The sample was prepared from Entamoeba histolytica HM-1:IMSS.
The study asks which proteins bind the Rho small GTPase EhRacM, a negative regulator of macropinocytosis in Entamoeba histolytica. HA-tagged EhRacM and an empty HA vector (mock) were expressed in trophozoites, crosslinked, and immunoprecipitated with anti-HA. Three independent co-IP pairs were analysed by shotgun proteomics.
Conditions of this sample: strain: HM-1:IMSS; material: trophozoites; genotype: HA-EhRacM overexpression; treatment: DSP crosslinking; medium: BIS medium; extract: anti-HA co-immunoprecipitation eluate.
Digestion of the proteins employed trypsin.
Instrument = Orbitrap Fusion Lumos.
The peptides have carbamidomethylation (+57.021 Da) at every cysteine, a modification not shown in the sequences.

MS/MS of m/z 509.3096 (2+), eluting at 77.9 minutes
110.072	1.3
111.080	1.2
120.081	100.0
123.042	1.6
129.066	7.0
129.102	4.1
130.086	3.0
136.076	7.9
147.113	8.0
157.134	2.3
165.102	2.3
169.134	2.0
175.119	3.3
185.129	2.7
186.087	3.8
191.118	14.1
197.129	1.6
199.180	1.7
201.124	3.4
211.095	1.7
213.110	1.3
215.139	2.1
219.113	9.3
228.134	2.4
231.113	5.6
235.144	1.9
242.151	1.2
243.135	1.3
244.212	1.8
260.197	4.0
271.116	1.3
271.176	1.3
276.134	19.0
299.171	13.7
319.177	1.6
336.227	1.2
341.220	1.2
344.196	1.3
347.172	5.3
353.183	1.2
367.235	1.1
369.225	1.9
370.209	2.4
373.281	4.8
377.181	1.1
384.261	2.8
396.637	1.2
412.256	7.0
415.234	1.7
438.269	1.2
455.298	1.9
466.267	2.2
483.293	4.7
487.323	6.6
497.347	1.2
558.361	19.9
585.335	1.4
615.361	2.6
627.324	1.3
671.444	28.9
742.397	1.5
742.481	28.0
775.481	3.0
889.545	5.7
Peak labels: 147.113 -> y(1) +K; 260.197 -> y(2) +L; 373.281 -> y(3) +L; 487.323 -> y(4) +N; 558.361 -> y(5) +A; 671.444 -> y(6) +L; 336.227 -> y(6)++; 742.481 -> y(7) +A; 889.545 -> y(8) +F; 129.066 -> b(2) +GA; 276.134 -> b(3) +F; 347.172 -> b(4) +A; 129.102 -> y(1)-H2O; 130.086 -> y(1)-NH3; 627.324 -> b(7)-H2O; 319.177 -> a(4); 157.134 -> internal AL-CO; 185.129 -> internal AL; 186.087 -> internal AN; 191.118 -> internal AF-CO; 219.113 -> internal AF; 228.134 -> internal NL; 299.171 -> internal LAN; 341.220 -> internal NLL; 370.209 -> internal ALAN; 412.256 -> internal LANL; 120.081 -> imm F
ID: GAFALANLLK
Probability: 99%
Modifications: none; Chemical formula: C48H80N12O12; Calculated monoisotopic mass: 1016.6019 Da; Mass error: +2.7 ppm; Cleavages seen: 8 of 9; Protein: Ras-GAP domain-containing protein (EHI_174140, C4M262); Residues: 1151-1160; Species: Entamoeba histolytica; Neutral mass: 1016.605 Da